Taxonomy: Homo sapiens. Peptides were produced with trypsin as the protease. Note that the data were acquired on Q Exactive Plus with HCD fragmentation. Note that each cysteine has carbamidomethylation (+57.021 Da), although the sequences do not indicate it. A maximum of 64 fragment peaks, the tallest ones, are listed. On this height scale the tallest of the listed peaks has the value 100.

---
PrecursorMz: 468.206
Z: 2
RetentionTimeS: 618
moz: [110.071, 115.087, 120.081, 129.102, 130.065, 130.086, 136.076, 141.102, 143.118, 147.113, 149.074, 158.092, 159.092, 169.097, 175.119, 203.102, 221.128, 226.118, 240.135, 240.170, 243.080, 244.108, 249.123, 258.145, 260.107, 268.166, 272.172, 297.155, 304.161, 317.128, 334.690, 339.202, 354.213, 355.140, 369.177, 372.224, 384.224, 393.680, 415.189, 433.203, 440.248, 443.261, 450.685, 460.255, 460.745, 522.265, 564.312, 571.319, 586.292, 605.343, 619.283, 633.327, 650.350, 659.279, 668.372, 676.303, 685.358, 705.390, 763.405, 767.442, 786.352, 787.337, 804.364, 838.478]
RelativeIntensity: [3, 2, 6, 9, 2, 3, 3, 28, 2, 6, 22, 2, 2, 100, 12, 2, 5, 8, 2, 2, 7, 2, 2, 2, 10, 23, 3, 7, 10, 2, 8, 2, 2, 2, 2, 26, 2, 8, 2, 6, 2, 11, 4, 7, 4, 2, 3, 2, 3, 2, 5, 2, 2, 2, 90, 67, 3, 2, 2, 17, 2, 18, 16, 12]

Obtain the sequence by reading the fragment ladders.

The precursor is at m/z 468.206, its charge is 2+, and its neutral mass is 934.397 Da.

y series, C-terminal residue first, counted from water plus a proton (19.018):
y1 175.119: +156.101 = R
y2 304.161: +129.042 = E
y3 433.203: +129.042 = E
y4 619.283: +186.080 = W
y5 676.303: +57.020 = G
y6 804.364: +128.061 = Q
From the final y ion to the full peptide (MH+): 131.04 = M

b ladder, read from the N-terminal end, beginning with a proton (1.007):
b2 260.107: +259.100 = a gap that may be C(+57.02) + V, or M + Q (this step gives no order)
b3 317.128: +57.021 = G

The peptide matched here is MQGWEER; its mass is calculated as 934.397 Da.

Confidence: very high, 99%
Identified fragments: 676.303 y5, 787.337 y6-NH3, 804.364 y6, 175.119 y1, 260.107 b2, 304.161 y2, 393.680 y6-H2O 2+, 243.080 b2-NH3, 433.203 y3, 619.283 y4, 786.352 y6-H2O, 317.128 b3, 159.092 imm W, 659.279 y5-NH3, 415.189 y3-H2O, 158.092 y1-NH3